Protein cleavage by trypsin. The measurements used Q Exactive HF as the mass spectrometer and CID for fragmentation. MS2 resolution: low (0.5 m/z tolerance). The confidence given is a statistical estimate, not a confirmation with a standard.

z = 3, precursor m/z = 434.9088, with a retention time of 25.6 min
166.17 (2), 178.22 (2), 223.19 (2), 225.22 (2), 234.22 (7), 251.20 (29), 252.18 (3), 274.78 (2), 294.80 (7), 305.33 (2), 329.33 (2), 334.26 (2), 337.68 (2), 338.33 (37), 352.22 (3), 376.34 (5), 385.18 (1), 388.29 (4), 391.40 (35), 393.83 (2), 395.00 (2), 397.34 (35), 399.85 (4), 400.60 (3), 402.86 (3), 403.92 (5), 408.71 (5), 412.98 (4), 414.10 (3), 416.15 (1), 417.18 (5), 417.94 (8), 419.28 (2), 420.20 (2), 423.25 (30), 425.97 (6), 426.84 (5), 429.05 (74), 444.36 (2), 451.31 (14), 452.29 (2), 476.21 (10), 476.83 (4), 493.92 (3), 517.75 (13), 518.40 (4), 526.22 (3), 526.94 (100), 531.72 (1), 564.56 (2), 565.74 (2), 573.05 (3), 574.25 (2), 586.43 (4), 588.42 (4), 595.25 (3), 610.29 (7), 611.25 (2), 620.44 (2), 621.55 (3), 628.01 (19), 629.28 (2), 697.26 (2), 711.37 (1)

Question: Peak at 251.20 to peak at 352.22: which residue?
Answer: The distance between the peaks is 101.02, which fits the residue mass of threonine (T), 101.05.

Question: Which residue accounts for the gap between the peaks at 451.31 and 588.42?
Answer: Difference 137.11, in line with histidine (H) (residue mass 137.06).

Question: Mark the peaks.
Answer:
m/z 451.31: y1 +K[TMTpro]
m/z 588.42: y2 +H
m/z 338.33: y3(2+) +S
m/z 402.86: y4(2+) +E
m/z 476.21: y5(2+) +F
m/z 526.94: y6(2+) +T
m/z 397.34: y7(3+) +H
m/z 251.20: b2 +LH
m/z 352.22: b3 +T
m/z 517.75: y6-18(2+)
m/z 223.19: a2
m/z 429.05: p-18(3+)
m/z 452.29: y1+i

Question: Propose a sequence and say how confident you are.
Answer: LHTFESHK[TMTpro]
Est. probability: 0.99

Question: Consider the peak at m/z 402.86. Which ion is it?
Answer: The signal at m/z 402.86 corresponds to y4(2+), namely the last 4 residues (ESHK), charge 2+.

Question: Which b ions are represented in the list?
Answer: b2 and b3.